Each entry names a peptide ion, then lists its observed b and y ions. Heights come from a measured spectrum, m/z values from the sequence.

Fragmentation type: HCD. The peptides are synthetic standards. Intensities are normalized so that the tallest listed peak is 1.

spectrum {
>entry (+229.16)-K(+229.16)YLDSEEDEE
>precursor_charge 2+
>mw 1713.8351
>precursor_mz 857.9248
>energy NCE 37
Ion m/z	Abund	ion
148.060	0.195	y1
533.321	0.390	b5^2+
587.428	0.390	b1
597.842	0.610	b6^2+
662.363	0.342	b7^2+
719.877	1.000	b8^2+
750.491	0.146	b2
784.398	0.122	b9^2+
863.576	0.049	b3
978.602	0.220	b4
1065.635	0.049	b5
1194.677	0.073	b6
1438.747	0.024	b8
}

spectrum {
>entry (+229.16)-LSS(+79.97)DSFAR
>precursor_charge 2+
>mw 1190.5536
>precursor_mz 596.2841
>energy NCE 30
Ion m/z	Abund	ion
175.119	0.440	y1
246.156	0.130	y2
343.254	0.210	b1
393.224	0.130	y3
430.286	0.080	b2
480.257	1.000	y4
595.283	0.280	y5
712.312	0.270	b4
799.344	0.050	b5
946.412	0.030	b6
1017.449	0.060	b7
}

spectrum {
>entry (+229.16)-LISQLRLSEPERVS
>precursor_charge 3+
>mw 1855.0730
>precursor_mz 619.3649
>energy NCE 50
Ion m/z	Abund	ion
106.050	0.040	y1
205.118	0.060	y2
343.254	1.000	b1
361.219	0.250	y3
456.338	0.560	b2
470.811	0.120	b6^2+
490.262	0.040	y4
527.353	0.020	b7^2+
543.370	0.360	b3
570.869	0.070	b8^2+
587.315	0.410	y5
635.390	0.150	b9^2+
671.429	0.260	b4
683.916	0.020	b10^2+
716.357	0.050	y6
748.438	0.040	b11^2+
784.513	0.080	b5
803.389	0.100	y7
916.473	0.070	y8
}

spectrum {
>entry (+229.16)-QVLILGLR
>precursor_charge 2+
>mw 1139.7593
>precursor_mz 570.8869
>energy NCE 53
Ion m/z	Abund	ion
175.119	0.690	y1
288.203	0.050	y2
345.224	0.080	y3
358.229	1.000	b1
457.297	0.930	b2
458.309	0.210	y4
570.381	0.710	b3
571.393	0.180	y5
683.465	0.150	b4
684.477	0.100	y6
783.545	0.040	y7
796.549	0.020	b5
}

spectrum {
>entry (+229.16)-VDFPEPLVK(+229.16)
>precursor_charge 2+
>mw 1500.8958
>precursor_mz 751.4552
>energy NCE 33
Ion m/z	Abund	ion
329.239	0.280	b1
343.244	0.030	y4^2+
376.276	0.410	y1
444.266	1.000	b2
456.292	0.010	y6^2+
475.344	0.120	y2
529.826	0.020	y7^2+
588.428	0.010	y3
591.334	0.430	b3
685.481	0.420	y4
688.387	0.030	b4
814.524	0.040	y5
817.429	0.230	b5
911.576	0.380	y6
1027.566	0.060	b7
1058.645	0.260	y7
1126.635	0.080	b8
1173.672	0.110	y8
}

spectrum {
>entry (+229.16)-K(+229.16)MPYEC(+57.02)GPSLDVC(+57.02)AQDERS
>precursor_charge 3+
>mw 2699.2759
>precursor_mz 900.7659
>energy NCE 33
Ion m/z	Abund	ion
106.050	0.030	y1
262.151	0.220	y2
294.218	0.150	b1^2+
359.738	0.310	b2^2+
391.194	1.000	y3
408.264	0.070	b3^2+
489.796	0.310	b4^2+
506.221	0.090	y4
554.317	0.550	b5^2+
587.428	0.380	b1
634.333	0.360	b6^2+
662.843	0.520	b7^2+
705.316	0.170	y6
718.469	0.220	b2
754.886	0.310	b9^2+
811.428	0.100	b10^2+
865.347	0.380	y7
868.941	0.740	b11^2+
918.475	0.100	b12^2+
964.415	0.530	y8
978.585	0.110	b4
1079.442	0.340	y9
1107.627	0.140	b5
1155.552	0.080	b16^2+
1192.526	0.130	y10
1376.611	0.120	y12
1433.633	0.110	y13
1593.663	0.100	y14
}